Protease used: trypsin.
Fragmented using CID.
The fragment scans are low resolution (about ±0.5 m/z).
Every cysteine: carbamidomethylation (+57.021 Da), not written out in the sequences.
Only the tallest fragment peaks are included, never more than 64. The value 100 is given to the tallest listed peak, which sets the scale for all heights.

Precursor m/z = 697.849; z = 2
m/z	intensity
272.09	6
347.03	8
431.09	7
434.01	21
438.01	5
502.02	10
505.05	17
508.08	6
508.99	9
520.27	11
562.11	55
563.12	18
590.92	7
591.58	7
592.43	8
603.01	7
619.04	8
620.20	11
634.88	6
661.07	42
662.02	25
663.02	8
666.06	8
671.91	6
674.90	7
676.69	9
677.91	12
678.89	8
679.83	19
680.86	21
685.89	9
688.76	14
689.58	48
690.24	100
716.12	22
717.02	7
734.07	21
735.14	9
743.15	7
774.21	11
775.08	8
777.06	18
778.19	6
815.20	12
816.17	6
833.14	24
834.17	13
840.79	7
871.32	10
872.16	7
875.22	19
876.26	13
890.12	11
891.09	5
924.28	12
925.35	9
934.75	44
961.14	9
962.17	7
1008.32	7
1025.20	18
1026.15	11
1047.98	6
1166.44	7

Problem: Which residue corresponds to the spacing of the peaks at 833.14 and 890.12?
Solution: The gap is 56.98, which matches glycine (G), residue mass 57.02.

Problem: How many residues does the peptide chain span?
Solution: A total of 14 residues.

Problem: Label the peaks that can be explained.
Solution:
347.03,y3
434.01,y4
438.01,y9++
502.02,b5-H2O
505.05,y5
562.11,y6
563.12,y6 13C
603.01,b6-H2O
661.07,y7
688.76,parent-H2O++
689.58,parent-NH3++
716.12,b7-H2O
717.02,b7-H2O 13C
734.07,b7
735.14,b7 13C
774.21,y8
815.20,b8-H2O
816.17,b8-H2O 13C
833.14,b8
834.17,b8 13C
875.22,y9
876.26,y9 13C
890.12,b9
891.09,b9 13C

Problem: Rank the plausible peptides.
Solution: GGYEITIVGASDGR
Assignment confidence: secure

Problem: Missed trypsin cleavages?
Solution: It has none.

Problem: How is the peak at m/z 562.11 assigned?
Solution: At m/z 562.11: y6, corresponding to the last 6 residues (GASDGR), charge 1+.